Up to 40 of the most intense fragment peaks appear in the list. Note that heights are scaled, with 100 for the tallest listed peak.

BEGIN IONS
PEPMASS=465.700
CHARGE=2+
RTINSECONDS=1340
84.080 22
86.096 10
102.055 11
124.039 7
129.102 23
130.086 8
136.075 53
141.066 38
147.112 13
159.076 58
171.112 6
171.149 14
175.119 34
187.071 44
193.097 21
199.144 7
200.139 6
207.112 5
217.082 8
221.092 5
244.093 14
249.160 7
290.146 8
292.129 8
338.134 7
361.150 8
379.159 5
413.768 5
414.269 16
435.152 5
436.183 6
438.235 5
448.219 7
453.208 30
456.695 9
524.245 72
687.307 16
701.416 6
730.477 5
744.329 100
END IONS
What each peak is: 175.119 y1 +R, 290.146 y2 +D, 453.208 y3 +Y, 524.245 y4 +A, 687.307 y5 +Y, 744.329 y6 +G, 187.071 b2 +GE, 244.093 b3 +G, 436.183 y3-NH3, 159.076 a2, 456.695 p-H2O++, 193.097 internal GY-CO, 221.092 internal GY, 292.129 internal GYA, 102.055 Imm-E, 136.075 Imm-Y
Best hit: GEGYAYDR - 0.99
Modified residues: none; Chemical formula: C40H55N11O15; Calculated mass: 929.3879 Da; Matched intensity: 67%; Backbone bonds with an ion: 6 of 7; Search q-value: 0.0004; Precursor neutral mass: 929.385 Da; Order not shown by the fragments: G1-E2

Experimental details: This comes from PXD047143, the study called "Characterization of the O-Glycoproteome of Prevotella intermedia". Organism: Prevotella intermedia ATCC 25611 = DSM 20706. Sample conditions: strain: ATCC 25611. Cleavage enzyme: trypsin. The instrument in this experiment was Orbitrap Fusion Lumos.